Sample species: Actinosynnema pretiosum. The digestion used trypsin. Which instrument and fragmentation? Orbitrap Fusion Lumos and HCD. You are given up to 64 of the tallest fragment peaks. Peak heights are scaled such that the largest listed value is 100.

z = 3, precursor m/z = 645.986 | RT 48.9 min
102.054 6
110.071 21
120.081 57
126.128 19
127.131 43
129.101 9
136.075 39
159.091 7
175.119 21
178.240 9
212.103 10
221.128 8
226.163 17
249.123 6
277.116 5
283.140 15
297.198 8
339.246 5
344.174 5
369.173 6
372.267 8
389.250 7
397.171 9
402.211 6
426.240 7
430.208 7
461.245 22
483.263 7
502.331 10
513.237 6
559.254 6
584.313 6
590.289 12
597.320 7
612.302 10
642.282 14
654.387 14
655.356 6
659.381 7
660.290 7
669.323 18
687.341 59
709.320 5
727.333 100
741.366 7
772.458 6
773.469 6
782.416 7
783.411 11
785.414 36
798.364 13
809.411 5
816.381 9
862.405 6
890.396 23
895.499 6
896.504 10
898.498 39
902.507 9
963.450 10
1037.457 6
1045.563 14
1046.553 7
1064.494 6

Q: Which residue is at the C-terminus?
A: That is arginine (R).

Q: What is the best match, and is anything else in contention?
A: PNAFETVLTFEPEGAGTR [0.99]

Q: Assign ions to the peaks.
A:
102.054 → immonium E
120.081 → immonium F
175.119 → y1
212.103 → b2
283.140 → b3
344.174 → y7^2+
402.211 → a4
430.208 → b4
461.245 → y5
559.254 → b5
590.289 → y6
642.282 → b6-H2O
660.290 → b6
669.323 → y7-H2O
687.341 → y7
798.364 → y8-H2O
816.381 → y8
963.450 → y9
1064.494 → y10

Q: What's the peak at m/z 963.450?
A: The peak at m/z 963.450 is assigned to y9, which represents the last 9 residues (FEPEGAGTR), charge 1+.

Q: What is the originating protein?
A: SRPBCC family protein (KCV87_00420, A0AA45R794), residues 85 to 102.

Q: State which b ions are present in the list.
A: b2, b3, b4, b5 and b6.